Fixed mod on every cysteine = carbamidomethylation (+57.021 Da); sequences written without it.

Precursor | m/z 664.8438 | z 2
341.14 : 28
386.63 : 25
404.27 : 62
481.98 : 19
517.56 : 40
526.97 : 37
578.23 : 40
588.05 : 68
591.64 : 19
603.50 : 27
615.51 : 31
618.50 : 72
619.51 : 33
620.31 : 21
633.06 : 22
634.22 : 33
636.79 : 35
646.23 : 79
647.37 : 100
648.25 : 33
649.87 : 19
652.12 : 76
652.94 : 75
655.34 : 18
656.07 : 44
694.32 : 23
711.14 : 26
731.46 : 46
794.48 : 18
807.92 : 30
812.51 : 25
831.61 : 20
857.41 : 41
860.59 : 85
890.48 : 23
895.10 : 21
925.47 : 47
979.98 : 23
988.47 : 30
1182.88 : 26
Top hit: GPWQELTLQEK
Confidence: secure
Formula: C60H93N15O19; Calculated monoisotopic mass: 1327.6772 Da; Intensity explained: 44%; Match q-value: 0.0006
Ions assigned: 404.27 y(3), 517.56 y(4), 618.50 y(5), 731.46 y(6), 860.59 y(7), 988.47 y(8), 588.05 y(9)++, 636.79 y(10)++, 341.14 b(3), 711.14 b(6), 812.51 b(7), 925.47 b(8), 694.32 b(6)-NH3, 794.48 b(7)-H2O, 656.07 precursor-H2O++, 619.51 y(5) isotope

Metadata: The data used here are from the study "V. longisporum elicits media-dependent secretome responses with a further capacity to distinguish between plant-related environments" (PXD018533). The sample was taken from Verticillium longisporum. Sample conditions: strain: Vl43; material: culture supernatant (exoproteome); medium: simulated xylem medium; time: 4 days in test medium after 4 days pre-culture. Protein digestion was performed with trypsin. Acquisition details: instrument LTQ Orbitrap Velos, fragmentation CID. MS2 resolution: low (0.5 m/z tolerance).